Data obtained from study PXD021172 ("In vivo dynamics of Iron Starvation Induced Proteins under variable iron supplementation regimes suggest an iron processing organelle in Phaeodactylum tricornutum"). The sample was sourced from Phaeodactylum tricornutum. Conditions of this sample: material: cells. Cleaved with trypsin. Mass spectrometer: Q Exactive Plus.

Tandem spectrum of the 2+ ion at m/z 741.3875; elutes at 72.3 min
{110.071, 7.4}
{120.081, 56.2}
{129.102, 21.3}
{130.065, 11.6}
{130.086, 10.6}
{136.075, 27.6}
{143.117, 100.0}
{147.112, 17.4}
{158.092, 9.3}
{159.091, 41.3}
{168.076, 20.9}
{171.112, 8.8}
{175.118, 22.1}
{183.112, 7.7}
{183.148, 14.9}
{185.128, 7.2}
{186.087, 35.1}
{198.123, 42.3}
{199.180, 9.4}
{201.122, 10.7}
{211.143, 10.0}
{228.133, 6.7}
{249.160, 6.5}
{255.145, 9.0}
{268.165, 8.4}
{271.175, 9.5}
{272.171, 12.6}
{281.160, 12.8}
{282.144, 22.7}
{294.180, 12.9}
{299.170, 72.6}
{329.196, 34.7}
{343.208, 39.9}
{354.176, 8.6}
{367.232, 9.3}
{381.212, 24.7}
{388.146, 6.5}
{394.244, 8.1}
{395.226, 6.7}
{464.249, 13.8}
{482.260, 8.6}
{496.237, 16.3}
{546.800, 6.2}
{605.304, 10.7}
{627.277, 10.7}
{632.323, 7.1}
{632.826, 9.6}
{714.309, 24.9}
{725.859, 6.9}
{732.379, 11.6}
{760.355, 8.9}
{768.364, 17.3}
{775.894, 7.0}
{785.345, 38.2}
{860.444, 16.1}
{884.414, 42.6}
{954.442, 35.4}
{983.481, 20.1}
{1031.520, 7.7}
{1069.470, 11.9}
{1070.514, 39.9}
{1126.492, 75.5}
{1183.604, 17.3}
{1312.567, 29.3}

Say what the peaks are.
{"147.112": "y1", "294.180": "y2", "381.212": "y3", "496.237": "y4", "627.277": "y5", "714.309": "y6", "785.345": "y7", "884.414": "y8", "983.481": "y9", "1070.514": "y10", "1183.604": "y11", "186.087": "b2", "299.170": "b3", "129.102": "y1-H2O", "130.086": "y1-NH3", "168.076": "b2-H2O", "281.160": "b3-H2O", "282.144": "b3-NH3", "394.244": "b4-H2O", "395.226": "b4-NH3", "482.260": "b5-NH3", "158.092": "a2", "271.175": "a3", "732.379": "parent-H2O++", "143.117": "int. GL-CO", "171.112": "int. GL", "183.112": "int. LS-H2O", "201.122": "int. LS", "120.081": "immonium F"}

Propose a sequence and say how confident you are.
QGLLSVVASMDSFK
Chance of being right: 99%